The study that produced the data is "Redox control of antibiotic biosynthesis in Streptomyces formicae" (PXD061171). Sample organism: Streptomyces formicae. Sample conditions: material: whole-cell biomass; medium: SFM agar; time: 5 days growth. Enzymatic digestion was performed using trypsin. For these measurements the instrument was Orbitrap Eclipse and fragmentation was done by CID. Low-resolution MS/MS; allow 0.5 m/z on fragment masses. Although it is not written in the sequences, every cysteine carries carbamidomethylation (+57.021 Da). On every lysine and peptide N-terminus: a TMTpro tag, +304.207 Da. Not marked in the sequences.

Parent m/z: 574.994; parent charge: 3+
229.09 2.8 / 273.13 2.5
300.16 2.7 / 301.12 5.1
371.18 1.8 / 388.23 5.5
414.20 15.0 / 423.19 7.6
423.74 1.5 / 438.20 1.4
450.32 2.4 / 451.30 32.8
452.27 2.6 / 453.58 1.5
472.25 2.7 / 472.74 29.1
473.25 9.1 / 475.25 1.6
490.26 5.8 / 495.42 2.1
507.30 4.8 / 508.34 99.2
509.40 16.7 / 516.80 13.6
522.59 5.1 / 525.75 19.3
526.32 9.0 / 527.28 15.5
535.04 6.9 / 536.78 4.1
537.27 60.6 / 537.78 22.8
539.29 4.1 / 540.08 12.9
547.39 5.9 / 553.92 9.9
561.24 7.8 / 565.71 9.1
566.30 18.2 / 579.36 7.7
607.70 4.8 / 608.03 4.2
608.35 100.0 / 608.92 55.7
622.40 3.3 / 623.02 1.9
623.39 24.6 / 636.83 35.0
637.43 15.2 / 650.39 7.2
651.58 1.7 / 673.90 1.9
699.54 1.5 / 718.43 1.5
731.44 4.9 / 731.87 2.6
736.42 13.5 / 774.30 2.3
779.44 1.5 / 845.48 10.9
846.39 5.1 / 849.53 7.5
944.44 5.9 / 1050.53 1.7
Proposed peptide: WDPAAVEAAGK
Probability: 99%
Theoretical neutral mass: 1721.9598 Da
Share of listed intensity explained: 56%
Bonds covered: 7 of 10
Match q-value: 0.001
Taxon: Streptomyces formicae
Order not fixed by the main ion series: W1-A4
Marked peaks:
mz,ion
451.30,y1 +K
508.34,y2 +G
579.36,y3 +A
650.39,y4 +A
779.44,y5 +E
774.30,b4
845.48,b5 +A
423.19,b5++
944.44,b6 +V
472.74,b6++
537.27,b7++ +E
608.35,b9++ +AA
636.83,b10++ +G
490.26,y2-H2O
414.20,b5-H2O++
452.27,y1 M+1
509.40,y2 M+1
651.58,y4 M+1
846.39,b5 M+1